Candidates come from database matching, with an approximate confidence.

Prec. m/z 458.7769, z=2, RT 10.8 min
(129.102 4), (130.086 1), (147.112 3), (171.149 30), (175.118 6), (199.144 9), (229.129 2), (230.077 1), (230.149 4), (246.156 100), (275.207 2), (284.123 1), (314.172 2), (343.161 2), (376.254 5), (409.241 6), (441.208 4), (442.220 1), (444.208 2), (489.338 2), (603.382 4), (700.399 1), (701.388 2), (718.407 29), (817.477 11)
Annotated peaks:
147.112: y1
275.207: y2
376.254: y3
489.338: y4
603.382: y5
718.407: y6
817.477: y7
409.241: y7 2+
199.144: b2
314.172: b3
129.102: y1-H2O
130.086: y1-NH3
700.399: y6-H2O
701.388: y6-NH3
171.149: a2
230.077: internal-DN
230.149: internal-TK
343.161: internal-DNI
444.208: internal-DNIT
Interpretation: VVDNITKK
Match probability: 99%
Precursor error: +0.3 ppm
Share of listed intensity explained: 51%
Bonds covered: 7 of 7
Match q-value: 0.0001
Order taken from the database: none

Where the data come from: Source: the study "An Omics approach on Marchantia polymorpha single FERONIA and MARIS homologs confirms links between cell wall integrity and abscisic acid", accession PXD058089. Material from Marchantia polymorpha was analysed. Digestion was done with trypsin. Setup: Q Exactive Plus, HCD.